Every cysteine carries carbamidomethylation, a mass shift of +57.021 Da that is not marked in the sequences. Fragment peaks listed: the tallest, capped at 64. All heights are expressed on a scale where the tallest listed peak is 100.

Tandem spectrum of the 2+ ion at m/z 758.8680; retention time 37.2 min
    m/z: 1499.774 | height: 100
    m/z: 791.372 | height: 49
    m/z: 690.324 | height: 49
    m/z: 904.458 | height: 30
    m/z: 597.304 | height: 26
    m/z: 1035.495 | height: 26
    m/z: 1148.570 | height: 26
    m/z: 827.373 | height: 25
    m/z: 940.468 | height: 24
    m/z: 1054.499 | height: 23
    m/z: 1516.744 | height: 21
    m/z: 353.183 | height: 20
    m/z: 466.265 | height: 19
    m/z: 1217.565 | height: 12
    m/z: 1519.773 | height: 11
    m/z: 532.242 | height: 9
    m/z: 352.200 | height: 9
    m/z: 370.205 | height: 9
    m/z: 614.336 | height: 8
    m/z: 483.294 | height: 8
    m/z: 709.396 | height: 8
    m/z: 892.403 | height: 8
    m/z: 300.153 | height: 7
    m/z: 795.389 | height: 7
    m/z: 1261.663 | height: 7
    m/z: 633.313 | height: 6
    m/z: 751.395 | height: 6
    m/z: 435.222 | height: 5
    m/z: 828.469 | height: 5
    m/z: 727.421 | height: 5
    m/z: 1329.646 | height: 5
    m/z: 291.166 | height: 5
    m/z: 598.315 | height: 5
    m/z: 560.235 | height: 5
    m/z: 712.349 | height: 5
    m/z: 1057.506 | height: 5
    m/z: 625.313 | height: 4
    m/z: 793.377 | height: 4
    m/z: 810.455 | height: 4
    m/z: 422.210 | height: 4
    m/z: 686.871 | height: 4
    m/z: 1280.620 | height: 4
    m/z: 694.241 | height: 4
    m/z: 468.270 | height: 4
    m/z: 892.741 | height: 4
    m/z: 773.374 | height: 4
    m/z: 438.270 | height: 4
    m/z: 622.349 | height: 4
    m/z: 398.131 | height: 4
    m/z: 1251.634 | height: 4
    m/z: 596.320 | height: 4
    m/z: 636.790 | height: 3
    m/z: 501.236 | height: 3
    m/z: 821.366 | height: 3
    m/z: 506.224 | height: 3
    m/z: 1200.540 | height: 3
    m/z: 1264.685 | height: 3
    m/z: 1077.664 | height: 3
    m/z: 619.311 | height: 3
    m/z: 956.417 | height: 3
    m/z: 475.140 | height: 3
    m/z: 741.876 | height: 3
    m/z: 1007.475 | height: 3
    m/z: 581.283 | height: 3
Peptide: ADIYNLDSDLYSK, secure
Modifications: none | Theoretical neutral mass: 1515.7093 Da | Precursor mass error: +8.0 ppm | Explained intensity: 17% | Backbone bonds with an ion: 6 of 12 | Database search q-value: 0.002 | Measured neutral mass: 1515.721 Da | Residues the ladder does not order: A1-I3, D9-K13
Fragment assignments:
m/z 827.373: y(7)
m/z 940.468: y(8)
m/z 1054.499: y(9)
m/z 1217.565: y(10)
m/z 892.403: b(8)
m/z 300.153: b(3)
m/z 560.235: b(5)-NH3
m/z 712.349: y(6)
m/z 625.313: y(5)
m/z 1200.540: y(10)-NH3

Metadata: Sample: Flavobacterium johnsoniae. The proteins underwent trypsin digestion. Run on timsTOF Pro.